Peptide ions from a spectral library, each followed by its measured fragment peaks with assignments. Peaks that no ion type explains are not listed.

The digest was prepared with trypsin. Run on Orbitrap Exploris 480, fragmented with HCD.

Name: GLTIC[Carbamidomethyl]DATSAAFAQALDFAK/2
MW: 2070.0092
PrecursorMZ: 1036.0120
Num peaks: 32
143.118 158 a(2)
147.112 126 y(1)
171.112 178 b(2)
187.143 190 internal LT-CO
215.138 119 internal LT
218.149 237 y(2)
254.149 703 b(3)-H2O
272.159 999 b(3)
276.065 193 internal C[Carbamidomethyl]D
347.101 170 internal C[Carbamidomethyl]DA
357.249 120 a(4)
365.217 266 y(3)
367.233 508 b(4)-H2O
375.171 113 internal TIC[Carbamidomethyl]
385.245 174 b(4)
389.147 120 internal IC[Carbamidomethyl]D
480.244 332 y(4)
593.327 305 y(5)
664.363 388 y(6)
713.325 178 b(7)-H2O
792.426 320 y(7)
814.368 158 b(8)-H2O
863.459 556 y(8)
1010.531 755 y(9)
1081.562 911 y(10)
1152.604 739 y(11)
1239.635 994 y(12)
1340.677 930 y(13)
1411.712 349 y(14)
1412.717 376 y(14) isotope
1526.753 590 y(15)
1686.789 805 y(16)
How sure: very strong, 99%

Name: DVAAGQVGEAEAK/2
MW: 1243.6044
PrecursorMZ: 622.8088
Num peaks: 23
115.086 102 internal AA-CO
129.102 153 y(1)-H2O
143.082 146 internal AA
147.113 105 y(1)
186.087 85 internal GQ
187.108 999 a(2)
215.102 823 b(2)
218.150 154 y(2)
257.122 73 internal AGQ
286.139 690 b(3)
328.161 72 internal AAGQ
357.176 124 b(4)
418.228 100 y(4)
542.253 67 b(6)
547.273 61 y(5)
604.293 549 y(6)
703.362 421 y(7)
814.389 70 y(8)-NH3
831.419 133 y(8)
871.416 66 y(9)-NH3
888.440 798 y(9)
959.479 532 y(10)
1030.514 453 y(11)
How sure: very strong, 99%